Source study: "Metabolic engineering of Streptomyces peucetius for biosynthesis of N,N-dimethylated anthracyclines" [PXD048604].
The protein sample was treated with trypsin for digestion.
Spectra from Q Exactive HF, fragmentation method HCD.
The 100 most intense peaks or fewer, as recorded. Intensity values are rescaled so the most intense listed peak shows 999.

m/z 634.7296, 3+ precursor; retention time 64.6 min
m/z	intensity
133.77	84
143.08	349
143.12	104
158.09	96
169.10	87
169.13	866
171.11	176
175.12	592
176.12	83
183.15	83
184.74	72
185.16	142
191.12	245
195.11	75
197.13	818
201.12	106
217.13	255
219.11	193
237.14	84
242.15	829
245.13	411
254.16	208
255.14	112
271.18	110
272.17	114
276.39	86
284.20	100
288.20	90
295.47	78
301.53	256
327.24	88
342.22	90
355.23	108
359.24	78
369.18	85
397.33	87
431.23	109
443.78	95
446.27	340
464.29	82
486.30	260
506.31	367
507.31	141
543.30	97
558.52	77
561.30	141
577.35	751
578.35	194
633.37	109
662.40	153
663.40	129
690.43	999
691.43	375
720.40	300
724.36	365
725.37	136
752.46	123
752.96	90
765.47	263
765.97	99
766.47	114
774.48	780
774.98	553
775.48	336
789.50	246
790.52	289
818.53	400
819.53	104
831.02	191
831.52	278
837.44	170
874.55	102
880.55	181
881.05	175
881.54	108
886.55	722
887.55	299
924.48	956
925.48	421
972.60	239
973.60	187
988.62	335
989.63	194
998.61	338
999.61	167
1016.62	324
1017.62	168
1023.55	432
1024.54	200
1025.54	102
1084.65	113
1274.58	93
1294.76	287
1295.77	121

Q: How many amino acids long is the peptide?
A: It contains 18 residues.

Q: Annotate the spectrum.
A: 690.43 (y6), 169.13 (internal PV-CO), 242.15 (b3), 197.13 (internal PV), 774.48 (y14++), 577.35 (y5), 886.55 (y8), 175.12 (y1), 774.98 (y14++ 13C), 818.53 (b8), 691.43 (y6 13C), 506.31 (y4), 143.08 (b2), 998.61 (b10-H2O), 775.48 (y14++ 13C2), 1016.62 (b10), 887.55 (y8 13C), 831.52 (y15++ 13C), 765.47 (y14-H2O++), 789.50 (y7), 191.12 (internal AF-CO), 254.16 (internal PR), 578.35 (y5 13C), 219.11 (internal AF), 831.02 (y15++), 880.55 (y16++), 171.11 (internal AV), 881.05 (y16++ 13C), 1017.62 (b10 13C), 999.61 (b10-H2O 13C), 662.40 (internal PRPLPT), 507.31 (y4 13C), 663.40 (internal PRPLPT 13C), 766.47 (y14-H2O++ 13C2), 1084.65 (y10), 271.18 (y2-NH3), 355.23 (b4), 143.12 (internal AV-CO), 819.53 (b8 13C), 284.20 (internal AVL), 765.97 (y14-H2O++ 13C), 158.09 (y1-NH3), 443.78 (y8++), 288.20 (y2), 342.22 (y3-NH3), 327.24 (a4), 176.12 (y1 13C), 359.24 (y3)

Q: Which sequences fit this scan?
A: AAVLPRPLPTPVLAFAIR
Assignment confidence: very strong, 99%
Lower-ranked matches: none

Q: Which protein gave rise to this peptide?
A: Phospho-sugar mutase (OGH68_23005, A0ABY6ICX2), residues 117 to 134.

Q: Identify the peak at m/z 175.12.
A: m/z 175.12: y1, the last residue (R), charge 1+.

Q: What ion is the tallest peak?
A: Peak m/z 690.43 -> y6: the last 6 residues (LAFAIR), charge 1+.